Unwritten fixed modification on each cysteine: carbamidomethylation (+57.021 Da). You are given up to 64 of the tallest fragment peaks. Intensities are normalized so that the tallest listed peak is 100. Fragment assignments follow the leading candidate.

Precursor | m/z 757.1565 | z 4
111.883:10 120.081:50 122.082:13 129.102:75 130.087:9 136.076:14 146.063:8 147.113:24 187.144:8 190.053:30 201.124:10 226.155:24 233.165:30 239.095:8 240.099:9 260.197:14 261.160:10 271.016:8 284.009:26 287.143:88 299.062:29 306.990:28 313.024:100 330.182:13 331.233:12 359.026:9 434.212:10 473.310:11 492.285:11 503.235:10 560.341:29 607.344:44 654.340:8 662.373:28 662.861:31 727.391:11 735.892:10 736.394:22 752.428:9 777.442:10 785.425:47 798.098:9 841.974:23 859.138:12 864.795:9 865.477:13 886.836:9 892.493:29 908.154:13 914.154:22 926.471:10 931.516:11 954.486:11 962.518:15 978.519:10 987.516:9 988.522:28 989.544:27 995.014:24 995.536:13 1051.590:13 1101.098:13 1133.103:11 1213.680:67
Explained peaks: [(120.08, "imm(F)"), (129.10, "y1-18"), (130.09, "y1-17"), (136.08, "imm(Y)"), (146.06, "a1"), (147.11, "y1"), (201.12, "int(SL)"), (226.16, "int(PK)"), (233.17, "int(LF-28)"), (260.20, "y2"), (261.16, "int(LF)"), (287.14, "b2"), (331.23, "y3"), (434.21, "b3"), (473.31, "y5"), (492.29, "int(SLKY)"), (503.24, "b4-18"), (560.34, "y6"), (607.34, "y12(2+)"), (662.37, "y13-18(2+)"), (662.86, "y13-17(2+)"), (735.89, "y14(2+)"), (785.43, "y15(2+)"), (798.10, "y22(3+)"), (841.97, "y16(2+)"), (892.49, "y17(2+)"), (931.52, "y9"), (988.52, "y10"), (1213.68, "y12")]
Rank 1: [Acetyl]-MLFSLKYLGM[Oxidation]TLVEQPKGEELSAAAIK (very strong)
Calculated monoisotopic mass: 3024.5916 Da; Mass error: +1.8 ppm; Source protein: Low density lipoprotein receptor adapter protein 1 (LDLRAP1, Q5SW96); Precursor neutral mass: 3024.597 Da

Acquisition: This one is from Homo sapiens. For these spectra the fragmentation method was HCD.